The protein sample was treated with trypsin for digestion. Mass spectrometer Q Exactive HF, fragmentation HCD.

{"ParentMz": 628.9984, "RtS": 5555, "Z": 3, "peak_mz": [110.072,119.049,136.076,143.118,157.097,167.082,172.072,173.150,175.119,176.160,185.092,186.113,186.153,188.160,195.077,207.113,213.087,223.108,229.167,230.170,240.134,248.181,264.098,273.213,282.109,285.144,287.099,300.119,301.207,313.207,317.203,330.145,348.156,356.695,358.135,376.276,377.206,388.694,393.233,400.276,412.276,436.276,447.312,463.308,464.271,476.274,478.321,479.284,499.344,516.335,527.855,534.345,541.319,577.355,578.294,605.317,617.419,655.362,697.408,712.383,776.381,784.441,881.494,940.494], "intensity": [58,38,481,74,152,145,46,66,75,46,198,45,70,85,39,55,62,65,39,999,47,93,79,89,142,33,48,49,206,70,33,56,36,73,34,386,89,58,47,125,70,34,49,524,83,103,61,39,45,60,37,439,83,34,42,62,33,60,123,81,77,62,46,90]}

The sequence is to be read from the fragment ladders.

The 3+ precursor ion, m/z 628.9984, has neutral mass 1883.973 Da.

The y-ion series, read from the C-terminus, with a start of 19.018 (water plus a proton):
y1 376.276: +357.258 = K(+229.16)
y2 463.308: +87.032 = S
y3 534.345: +71.037 = A
y4 697.408: +163.063 = Y
y5 784.441: +87.033 = S
y6 881.494: +97.053 = P
Between the last y ion and the whole peptide (MH+): 1003.49 = a gap that this step does not resolve

Start at 1.007 (a proton) and follow the b series from the N-terminus:
b1 377.206: +376.199 = M(+15.99) with the terminal +229.16
b2 476.274: +99.068 = V
b3 605.317: +129.043 = E
b5 776.381: +171.064 = a mass that would fit G + N

Given the precursor mass, the b ion at 776.381 and the y ion at 881.494 break bonds that are 228.11 apart: a mass that would fit D + L/I, or E + V, or M + P

Result: [TMT6plex]-M[Oxidation]VE(171.064 Da)(228.11 Da)PSYASK[TMT6plex], incomplete where a mass is shown.

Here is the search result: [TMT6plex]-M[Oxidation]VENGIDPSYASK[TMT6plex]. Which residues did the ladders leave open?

Gap 171.064 -> NG (171.064)
Gap 228.11 -> ID (228.111)
Calculated mass 1883.970 Da; observed 1883.973 Da.

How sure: high, 99%
Annotation: 136.076 imm Y | 230.170 intact tag | 282.109 internal DPS-H2O | 300.119 internal DPS | 330.145 internal PSY-H2O | 348.156 internal PSY | 376.276 y1 | 377.206 b1 | 412.276 b2-CH4SO | 463.308 y2 | 476.274 b2 | 516.335 y3-H2O | 534.345 y3 | 541.319 b3-CH4SO | 605.317 b3 | 655.362 b4-CH4SO | 697.408 y4 | 712.383 b5-CH4SO | 776.381 b5 | 784.441 y5 | 881.494 y6 | 940.494 b7-CH4SO